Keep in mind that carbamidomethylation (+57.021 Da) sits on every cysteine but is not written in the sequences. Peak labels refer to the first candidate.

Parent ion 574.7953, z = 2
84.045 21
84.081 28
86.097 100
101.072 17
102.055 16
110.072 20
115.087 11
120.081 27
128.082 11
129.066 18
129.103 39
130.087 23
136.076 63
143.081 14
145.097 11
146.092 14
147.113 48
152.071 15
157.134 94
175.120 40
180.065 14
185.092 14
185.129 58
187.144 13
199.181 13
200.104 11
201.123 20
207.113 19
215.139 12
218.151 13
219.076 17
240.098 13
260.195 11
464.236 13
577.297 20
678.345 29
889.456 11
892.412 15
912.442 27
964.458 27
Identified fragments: [(147.113, "y1"), (464.236, "y4"), (964.458, "y10"), (185.129, "b2"), (129.103, "y1-H2O"), (130.087, "y1-NH3"), (157.134, "a2"), (84.045, "imm(E-H2O)"), (84.081, "imm(K-NH3)"), (86.097, "imm(L/I)"), (102.055, "imm(E)")]
Possible peptides: {"AIASGDGLTESK": "probable"}
Modifications: none
Formula: C47H81N13O20
Theoretical neutral mass: 1147.5721 Da
Error: +3.4 ppm
Intensity explained: 47%
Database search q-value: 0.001
Protein match: Vacuolar protein sorting-associated protein 52 homolog (vps-52, G5EFV8)
Location: 41-52
Protein's organism: Caenorhabditis elegans
Measured neutral mass: 1147.576 Da

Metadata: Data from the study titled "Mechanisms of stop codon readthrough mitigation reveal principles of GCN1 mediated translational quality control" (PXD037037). Species in the dataset: Caenorhabditis elegans and Homo sapiens. Enzyme used for proteolysis: trypsin. Run on Q Exactive HF, fragmented with HCD.